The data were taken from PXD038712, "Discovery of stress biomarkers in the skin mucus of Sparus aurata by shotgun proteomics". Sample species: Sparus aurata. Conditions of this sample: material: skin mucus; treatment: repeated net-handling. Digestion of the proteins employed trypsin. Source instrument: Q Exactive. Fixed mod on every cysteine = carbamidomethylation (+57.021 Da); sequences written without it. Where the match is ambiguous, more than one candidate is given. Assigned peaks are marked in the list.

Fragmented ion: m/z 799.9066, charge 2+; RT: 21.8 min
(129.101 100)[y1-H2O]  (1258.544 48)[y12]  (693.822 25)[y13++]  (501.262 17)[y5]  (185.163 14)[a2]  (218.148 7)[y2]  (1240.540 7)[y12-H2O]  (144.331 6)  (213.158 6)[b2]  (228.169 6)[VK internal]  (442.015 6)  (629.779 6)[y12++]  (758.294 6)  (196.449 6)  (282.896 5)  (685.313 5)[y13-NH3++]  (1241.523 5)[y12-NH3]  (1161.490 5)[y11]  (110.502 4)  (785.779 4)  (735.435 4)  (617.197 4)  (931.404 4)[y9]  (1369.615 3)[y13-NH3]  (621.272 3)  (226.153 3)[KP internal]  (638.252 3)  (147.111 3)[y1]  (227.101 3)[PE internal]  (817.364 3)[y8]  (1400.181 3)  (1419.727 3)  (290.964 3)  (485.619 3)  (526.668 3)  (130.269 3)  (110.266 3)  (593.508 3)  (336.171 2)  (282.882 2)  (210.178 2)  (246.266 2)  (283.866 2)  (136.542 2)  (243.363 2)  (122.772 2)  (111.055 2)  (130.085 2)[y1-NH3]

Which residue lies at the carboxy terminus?
Lysine, written K.

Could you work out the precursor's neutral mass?
A neutral mass of 1597.799 Da follows from (m/z − 1.00728) × 2.

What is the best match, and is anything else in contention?
#1 LVKPTENSNDGPEAK: almost certain

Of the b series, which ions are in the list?
b2.

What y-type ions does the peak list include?
y1, y2, y5, y8, y9, y11, y12 and y13.

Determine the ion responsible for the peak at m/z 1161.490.
The ion observed at m/z 1161.490 is y11. It represents the last 11 residues (TENSNDGPEAK), charge 1+.